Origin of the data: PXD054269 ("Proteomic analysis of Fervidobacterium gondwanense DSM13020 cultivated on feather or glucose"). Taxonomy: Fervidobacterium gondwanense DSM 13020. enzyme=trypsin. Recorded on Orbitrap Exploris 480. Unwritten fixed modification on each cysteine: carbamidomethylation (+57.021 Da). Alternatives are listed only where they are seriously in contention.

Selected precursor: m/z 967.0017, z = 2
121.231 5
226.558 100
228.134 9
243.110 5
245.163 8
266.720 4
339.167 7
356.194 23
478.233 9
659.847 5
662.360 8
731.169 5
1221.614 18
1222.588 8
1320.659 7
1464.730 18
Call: LNQIGSVTETLDAIEMAK, probability 90%
Mods: none
Chemical formula: C82H141N21O30S
Theoretical neutral mass: 1931.9874 Da
Precursor mass error: +0.8 ppm
Share of listed intensity explained: 44%
Bond coverage: 7 of 17
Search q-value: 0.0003
Protein: Enolase (eno, A0A1M7RZQ5)
Location: 341-358
Species: Fervidobacterium gondwanense
Observed mass: 1931.989 Da
Stretches of unproven order: L1-N2, G5-S6, T8-D12, A13-I14, E15-K18
Explained peaks: 228.134 b(2), 243.110 internal-NQ, 339.167 b(3)-17, 356.194 b(3), 478.233 y(4), 662.360 y(6), 1221.614 y(11), 1320.659 y(12), 1464.730 y(14)